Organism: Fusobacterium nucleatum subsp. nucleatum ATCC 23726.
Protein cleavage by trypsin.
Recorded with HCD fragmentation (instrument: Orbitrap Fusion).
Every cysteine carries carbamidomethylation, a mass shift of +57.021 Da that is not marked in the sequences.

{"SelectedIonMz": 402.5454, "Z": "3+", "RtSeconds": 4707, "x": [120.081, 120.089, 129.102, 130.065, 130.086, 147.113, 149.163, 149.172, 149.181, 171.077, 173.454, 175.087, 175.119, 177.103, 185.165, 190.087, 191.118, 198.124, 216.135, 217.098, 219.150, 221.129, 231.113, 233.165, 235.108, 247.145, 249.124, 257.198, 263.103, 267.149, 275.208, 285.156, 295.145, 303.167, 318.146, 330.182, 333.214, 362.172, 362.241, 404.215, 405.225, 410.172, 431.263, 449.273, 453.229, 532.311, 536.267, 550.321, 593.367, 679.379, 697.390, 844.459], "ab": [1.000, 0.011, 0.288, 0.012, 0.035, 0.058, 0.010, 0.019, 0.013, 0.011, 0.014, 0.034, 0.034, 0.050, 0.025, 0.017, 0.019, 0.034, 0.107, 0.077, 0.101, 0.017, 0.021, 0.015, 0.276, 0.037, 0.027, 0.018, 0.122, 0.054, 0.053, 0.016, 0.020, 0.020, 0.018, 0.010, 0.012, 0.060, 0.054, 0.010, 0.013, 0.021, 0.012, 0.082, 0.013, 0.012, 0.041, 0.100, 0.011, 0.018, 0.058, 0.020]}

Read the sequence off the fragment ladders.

At charge 3+, a precursor m/z of 402.5454 gives a neutral mass of 1204.614 Da.

For the y series, read from the C-terminus and start from water plus a proton (19.018):
y1 147.113: +128.095 = K
y2 275.208: +128.095 = K
y3 362.241: +87.033 = S
y4 449.273: +87.032 = S
y5 550.321: +101.048 = T
y6 697.390: +147.069 = F
y7 844.459: +147.069 = F
Step from the final y ion to the whole peptide (MH+): 361.16 = residues not identified by this step

b ladder as read from the N-terminus, with a proton (1.007) as the base:
b2 247.145: +246.138 = a gap (could be F + V, in either order)
b3 362.172: +115.027 = D

Together the steps give {246.138}DFFTSSKK, with each open stretch written as its mass.

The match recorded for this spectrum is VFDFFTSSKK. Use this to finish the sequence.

VF accounts for the 246.138 gap (calc. 246.137).
Its calculated mass is 1204.613 Da, and the precursor gives 1204.614.

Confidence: 0.99
Fragment ions:
| m/z | ion |
|---|---|
| 120.081 | F immonium |
| 129.102 | y1-H2O |
| 130.086 | y1-NH3 |
| 147.113 | y1 |
| 216.135 | y4-H2O²⁺ |
| 219.150 | a2 |
| 221.129 | int. FT-CO |
| 231.113 | int. FT-H2O |
| 235.108 | int. FD-CO |
| 247.145 | b2 |
| 249.124 | int. FT |
| 257.198 | y2-H2O |
| 263.103 | int. FD |
| 267.149 | y5-NH3²⁺ |
| 275.208 | y2 |
| 285.156 | int. SSK-H2O |
| 295.145 | int. FF |
| 303.167 | int. SSK |
| 362.172 | b3 |
| 362.241 | y3 |
| 404.215 | int. TSSK |
| 410.172 | int. FDF |
| 431.263 | y4-H2O |
| 449.273 | y4 |
| 532.311 | y5-H2O |
| 550.321 | y5 |
| 679.379 | y6-H2O |
| 697.390 | y6 |
| 844.459 | y7 |